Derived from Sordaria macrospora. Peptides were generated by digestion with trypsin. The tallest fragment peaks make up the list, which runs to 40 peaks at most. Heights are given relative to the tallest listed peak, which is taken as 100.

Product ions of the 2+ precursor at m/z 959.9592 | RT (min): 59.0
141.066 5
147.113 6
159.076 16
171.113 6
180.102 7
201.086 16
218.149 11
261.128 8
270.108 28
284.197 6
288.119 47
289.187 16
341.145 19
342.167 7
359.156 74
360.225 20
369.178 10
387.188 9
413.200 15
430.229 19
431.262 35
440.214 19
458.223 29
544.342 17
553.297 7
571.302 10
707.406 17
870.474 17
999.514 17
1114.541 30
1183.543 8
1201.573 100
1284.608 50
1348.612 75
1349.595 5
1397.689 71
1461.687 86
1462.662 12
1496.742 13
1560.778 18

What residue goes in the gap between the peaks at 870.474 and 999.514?
The step is 129.040; glutamate (E) has residue mass 129.043 and matches it.

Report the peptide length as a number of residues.
18 residues.

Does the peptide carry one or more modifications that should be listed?
Yes, it has oxidation on M7.

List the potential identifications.
ASEAVLM[Oxidation]SDEYYIAAAAK
Confidence: firm, 99%

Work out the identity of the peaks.
b(2)-H2O = 141.066, y(1) = 147.113, b(2) = 159.076, AV internal = 171.113, EA internal = 201.086, y(2) = 218.149, LM[Oxidation] internal = 261.128, b(3)-H2O = 270.108, AVL internal = 284.197, b(3) = 288.119, y(3) = 289.187, b(4)-H2O = 341.145, b(4) = 359.156, y(4) = 360.225, SEAV internal = 387.188, a(5) = 430.229, y(5) = 431.262, b(5)-H2O = 440.214, b(5) = 458.223, y(6) = 544.342, b(6)-H2O = 553.297, b(6) = 571.302, y(7) = 707.406, y(8) = 870.474, y(9) = 999.514, y(10) = 1114.541, y(11)-H2O = 1183.543, y(11) = 1201.573, y(12)-CH4SO = 1284.608, y(12) = 1348.612, y(13)-CH4SO = 1397.689, y(13) = 1461.687, y(14) = 1560.778

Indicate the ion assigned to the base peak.
At m/z 1201.573: y(11), corresponding to the last 11 residues (SDEYYIAAAAK), charge 1+.

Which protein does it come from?
MIF4G domain-containing protein (SMACR_02142, A0A8S8ZRA9), residues 1131 to 1148.